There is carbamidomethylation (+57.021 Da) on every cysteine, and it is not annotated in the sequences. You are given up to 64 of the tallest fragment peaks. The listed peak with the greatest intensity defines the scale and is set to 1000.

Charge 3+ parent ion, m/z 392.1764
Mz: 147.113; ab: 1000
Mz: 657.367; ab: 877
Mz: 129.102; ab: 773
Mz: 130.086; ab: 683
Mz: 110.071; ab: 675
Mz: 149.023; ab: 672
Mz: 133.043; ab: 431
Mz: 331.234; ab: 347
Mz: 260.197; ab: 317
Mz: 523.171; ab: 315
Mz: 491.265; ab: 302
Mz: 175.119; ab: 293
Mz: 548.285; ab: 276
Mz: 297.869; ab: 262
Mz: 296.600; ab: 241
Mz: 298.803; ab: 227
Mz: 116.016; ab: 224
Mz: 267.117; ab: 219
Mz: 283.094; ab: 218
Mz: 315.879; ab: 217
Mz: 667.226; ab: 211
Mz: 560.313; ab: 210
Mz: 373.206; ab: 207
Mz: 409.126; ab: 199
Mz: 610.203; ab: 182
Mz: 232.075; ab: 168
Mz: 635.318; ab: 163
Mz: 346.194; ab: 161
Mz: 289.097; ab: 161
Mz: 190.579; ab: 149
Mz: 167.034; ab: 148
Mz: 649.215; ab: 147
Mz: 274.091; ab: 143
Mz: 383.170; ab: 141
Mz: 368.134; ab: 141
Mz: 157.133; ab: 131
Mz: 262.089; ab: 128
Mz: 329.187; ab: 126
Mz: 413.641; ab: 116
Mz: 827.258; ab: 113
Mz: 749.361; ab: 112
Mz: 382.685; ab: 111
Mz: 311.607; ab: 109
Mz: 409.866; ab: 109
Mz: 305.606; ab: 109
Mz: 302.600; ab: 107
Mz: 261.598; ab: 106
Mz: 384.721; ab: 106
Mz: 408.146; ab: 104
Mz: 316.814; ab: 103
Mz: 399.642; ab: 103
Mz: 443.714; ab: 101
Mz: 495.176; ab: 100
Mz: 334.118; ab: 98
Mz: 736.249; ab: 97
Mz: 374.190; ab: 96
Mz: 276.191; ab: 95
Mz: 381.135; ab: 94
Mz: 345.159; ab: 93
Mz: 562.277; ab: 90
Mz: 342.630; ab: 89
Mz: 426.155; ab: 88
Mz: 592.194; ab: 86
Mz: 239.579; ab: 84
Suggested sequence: QCHNSGCAIK
Estimated confidence: 0.99
Alternatives: none found
Elemental formula: C45H75N17O16S2
Cleavages seen: 8 of 9
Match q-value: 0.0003
Source protein: MOSC domain-containing protein (GQ588_12040, A0A857DLN1)
Precursor neutral mass: 1173.507 Da
Residues the ladder does not order: Q1-C2
Peak annotations:
Mz: 147.113; ab: 1000; id: y1
Mz: 657.367; ab: 877; id: none
Mz: 129.102; ab: 773; id: y1-H2O
Mz: 130.086; ab: 683; id: y1-NH3
Mz: 110.071; ab: 675; id: immonium H
Mz: 149.023; ab: 672; id: none
Mz: 133.043; ab: 431; id: immonium C(cam)
Mz: 331.234; ab: 347; id: y3
Mz: 260.197; ab: 317; id: y2
Mz: 523.171; ab: 315; id: b4-NH3
Mz: 491.265; ab: 302; id: y4
Mz: 175.119; ab: 293; id: none
Mz: 548.285; ab: 276; id: y5
Mz: 297.869; ab: 262; id: none
Mz: 296.600; ab: 241; id: none
Mz: 298.803; ab: 227; id: none
Mz: 116.016; ab: 224; id: none
Mz: 267.117; ab: 219; id: none
Mz: 283.094; ab: 218; id: none
Mz: 315.879; ab: 217; id: none
Mz: 667.226; ab: 211; id: b6-NH3
Mz: 560.313; ab: 210; id: none
Mz: 373.206; ab: 207; id: none
Mz: 409.126; ab: 199; id: b3-NH3
Mz: 610.203; ab: 182; id: b5-NH3
Mz: 232.075; ab: 168; id: int(CA)
Mz: 635.318; ab: 163; id: y6
Mz: 346.194; ab: 161; id: none
Mz: 289.097; ab: 161; id: b2
Mz: 190.579; ab: 149; id: none
Mz: 167.034; ab: 148; id: none
Mz: 649.215; ab: 147; id: none
Mz: 274.091; ab: 143; id: none
Mz: 383.170; ab: 141; id: none
Mz: 368.134; ab: 141; id: none
Mz: 157.133; ab: 131; id: none
Mz: 262.089; ab: 128; id: b4-NH3^2+
Mz: 329.187; ab: 126; id: none
Mz: 413.641; ab: 116; id: b7-H2O^2+
Mz: 827.258; ab: 113; id: b7-NH3
Mz: 749.361; ab: 112; id: y7
Mz: 382.685; ab: 111; id: none
Mz: 311.607; ab: 109; id: none
Mz: 409.866; ab: 109; id: none
Mz: 305.606; ab: 109; id: b5-NH3^2+
Mz: 302.600; ab: 107; id: none
Mz: 261.598; ab: 106; id: b4-H2O^2+
Mz: 384.721; ab: 106; id: none
Mz: 408.146; ab: 104; id: b3-H2O
Mz: 316.814; ab: 103; id: none
Mz: 399.642; ab: 103; id: none
Mz: 443.714; ab: 101; id: y8^2+
Mz: 495.176; ab: 100; id: none
Mz: 334.118; ab: 98; id: b6-NH3^2+
Mz: 736.249; ab: 97; id: none
Mz: 374.190; ab: 96; id: none
Mz: 276.191; ab: 95; id: none
Mz: 381.135; ab: 94; id: none
Mz: 345.159; ab: 93; id: int(CAI)
Mz: 562.277; ab: 90; id: none
Mz: 342.630; ab: 89; id: b6^2+
Mz: 426.155; ab: 88; id: b3
Mz: 592.194; ab: 86; id: none
Mz: 239.579; ab: 84; id: none

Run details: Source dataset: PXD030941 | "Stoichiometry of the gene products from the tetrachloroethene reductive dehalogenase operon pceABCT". Species: Dehalobacter restrictus. Digestion was done with trypsin. Instrument: Orbitrap Exploris 480, HCD.